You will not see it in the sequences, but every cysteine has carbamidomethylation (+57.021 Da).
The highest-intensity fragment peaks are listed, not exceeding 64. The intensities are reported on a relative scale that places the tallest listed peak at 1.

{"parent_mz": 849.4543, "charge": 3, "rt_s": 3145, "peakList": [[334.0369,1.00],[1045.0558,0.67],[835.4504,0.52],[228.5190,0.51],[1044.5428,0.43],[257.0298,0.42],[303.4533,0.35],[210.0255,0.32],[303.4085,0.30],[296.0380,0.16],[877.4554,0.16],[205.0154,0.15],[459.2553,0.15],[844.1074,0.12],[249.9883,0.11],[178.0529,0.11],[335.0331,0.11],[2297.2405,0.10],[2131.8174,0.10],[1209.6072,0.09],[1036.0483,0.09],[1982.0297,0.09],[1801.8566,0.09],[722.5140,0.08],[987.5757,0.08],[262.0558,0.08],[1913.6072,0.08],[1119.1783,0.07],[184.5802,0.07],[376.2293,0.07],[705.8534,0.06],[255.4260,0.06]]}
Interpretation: KSTAAPPSHPPTQQMVDASIKNLK
Match confidence: 60%
Close rivals: something unlisted (40%)
Ions assigned: 459.2553 b5, 705.8534 b14-H2O 2+, 835.4504 y15 2+, 877.4554 b9, 987.5757 y9, 1036.0483 y19-NH3 2+, 1044.5428 y19 2+, 1209.6072 y23 2+

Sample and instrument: The sample was sourced from Drosophila virilis. The study asks how the dosage compensation complex selects X-chromosome binding sites in Drosophila virilis compared with D. melanogaster. FLAG-tagged virilis MSL2 was affinity-purified and its interacting proteins identified by label-free mass spectrometry against FLAG-only control pull-downs, with 4 biological replicates each. Experimental condition: treatment: FLAG-only control pull-down; extract: anti-FLAG affinity purification, on-bead tryptic digest. Protease: trypsin. MS2 spectra: HCD, acquired on Q Exactive HF.